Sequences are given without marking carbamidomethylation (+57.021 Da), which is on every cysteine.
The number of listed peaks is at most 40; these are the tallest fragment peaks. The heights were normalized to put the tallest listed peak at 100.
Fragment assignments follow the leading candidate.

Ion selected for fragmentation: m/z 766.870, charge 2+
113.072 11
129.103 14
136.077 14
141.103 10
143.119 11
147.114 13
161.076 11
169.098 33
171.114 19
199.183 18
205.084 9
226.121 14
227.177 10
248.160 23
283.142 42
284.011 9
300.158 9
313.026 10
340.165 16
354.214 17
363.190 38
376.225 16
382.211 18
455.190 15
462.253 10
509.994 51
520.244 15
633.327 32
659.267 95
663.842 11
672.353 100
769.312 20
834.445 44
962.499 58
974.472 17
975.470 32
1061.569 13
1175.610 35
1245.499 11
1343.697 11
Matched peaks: y1-H2O+ 129.103 | y1+ 147.114 | y2+ 248.160 | int PAN 283.142 | y3+ 363.190 | int PANV 382.211 | y4+ 462.253 | y12-NH3++ 663.842 | y12++ 672.353 | y7+ 834.445 | y8+ 962.499 | y9+ 1061.569 | y10+ 1175.610 | y12+ 1343.697
Leading candidate: [+42.0106]-M[+15.9949]PANVQMQLVDTK
Reliability: 90%
Intensity explained: 45%; Source protein: CDC42 small effector protein 2 (CDC42SE2, Q9NRR3); Location: 70-82; Protein's organism: Homo sapiens; Observed mass: 1531.725 Da; Order not shown by the fragments: P2-A3, M7-L9

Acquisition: The sample derives from Homo sapiens. The method of fragmentation was HCD.